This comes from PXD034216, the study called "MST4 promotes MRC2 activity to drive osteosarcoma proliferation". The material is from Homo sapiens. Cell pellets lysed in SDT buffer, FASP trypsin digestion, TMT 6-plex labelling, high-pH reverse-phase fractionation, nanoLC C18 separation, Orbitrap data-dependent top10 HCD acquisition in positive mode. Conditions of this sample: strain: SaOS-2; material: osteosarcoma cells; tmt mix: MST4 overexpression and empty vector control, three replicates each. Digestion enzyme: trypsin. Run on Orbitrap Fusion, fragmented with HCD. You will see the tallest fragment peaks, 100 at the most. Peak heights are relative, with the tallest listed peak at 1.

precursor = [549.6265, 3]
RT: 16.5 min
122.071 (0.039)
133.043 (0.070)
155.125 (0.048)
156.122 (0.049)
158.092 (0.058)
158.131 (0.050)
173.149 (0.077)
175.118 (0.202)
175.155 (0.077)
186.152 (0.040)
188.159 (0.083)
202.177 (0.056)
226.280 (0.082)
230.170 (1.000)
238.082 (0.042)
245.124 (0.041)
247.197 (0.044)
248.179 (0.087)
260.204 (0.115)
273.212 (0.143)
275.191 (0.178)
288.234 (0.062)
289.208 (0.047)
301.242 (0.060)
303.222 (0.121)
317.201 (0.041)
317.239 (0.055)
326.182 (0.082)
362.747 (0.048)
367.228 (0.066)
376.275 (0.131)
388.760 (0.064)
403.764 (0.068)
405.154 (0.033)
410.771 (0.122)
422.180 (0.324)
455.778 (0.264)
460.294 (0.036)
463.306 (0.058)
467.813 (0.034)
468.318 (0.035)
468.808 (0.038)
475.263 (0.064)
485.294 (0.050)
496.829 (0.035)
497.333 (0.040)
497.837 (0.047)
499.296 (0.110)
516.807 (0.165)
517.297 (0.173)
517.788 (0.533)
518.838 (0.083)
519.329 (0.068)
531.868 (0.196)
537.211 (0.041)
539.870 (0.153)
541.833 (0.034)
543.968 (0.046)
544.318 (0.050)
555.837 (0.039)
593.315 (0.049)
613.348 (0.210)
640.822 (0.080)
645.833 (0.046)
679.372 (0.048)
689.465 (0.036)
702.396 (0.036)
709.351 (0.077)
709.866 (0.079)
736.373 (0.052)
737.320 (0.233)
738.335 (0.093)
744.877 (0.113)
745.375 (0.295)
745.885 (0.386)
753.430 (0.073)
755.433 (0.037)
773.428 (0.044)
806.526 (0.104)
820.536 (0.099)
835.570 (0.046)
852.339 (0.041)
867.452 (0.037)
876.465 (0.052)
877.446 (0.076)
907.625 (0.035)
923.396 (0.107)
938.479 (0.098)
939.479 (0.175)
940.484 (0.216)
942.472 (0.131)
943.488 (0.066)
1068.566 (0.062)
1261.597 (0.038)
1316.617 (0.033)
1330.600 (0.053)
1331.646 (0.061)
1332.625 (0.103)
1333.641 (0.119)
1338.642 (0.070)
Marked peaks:
175.118,y1 +R
422.180,y3 +C[+57.0215]S
537.211,y4 +D
737.320,y6 +SL
852.339,y7 +D
923.396,y8 +A
640.822,y9(2+) +K[+229.1629]
367.228,b1 +[+229.1629]-H
362.747,b2(2+) +K[+229.1629]
455.778,b4(2+) +AD
499.296,b5(2+) +S
555.837,b6(2+) +L
613.348,b7(2+) +D
158.092,y1-NH3
245.124,y2-NH3
405.154,y3-NH3
133.043,imm(C(cam))
230.170,cleaved tag
Candidate peptides:
  [+229.1629]-HK[+229.1629]ADSLDC[+57.0215]SR, confident, 99%
PTMs: a TMT 6/10/11-plex tag on the N-terminus, a TMT 6/10/11-plex tag on K2 and carbamidomethylation on C8 | Share of listed intensity explained: 29% | Bonds covered: 8 of 9 | From protein: Ribosome biogenesis protein BMS1 homolog (BMS1, Q14692) | Species: Homo sapiens | Neutral mass: 1645.858 Da | Residues the ladder does not order: C8-S9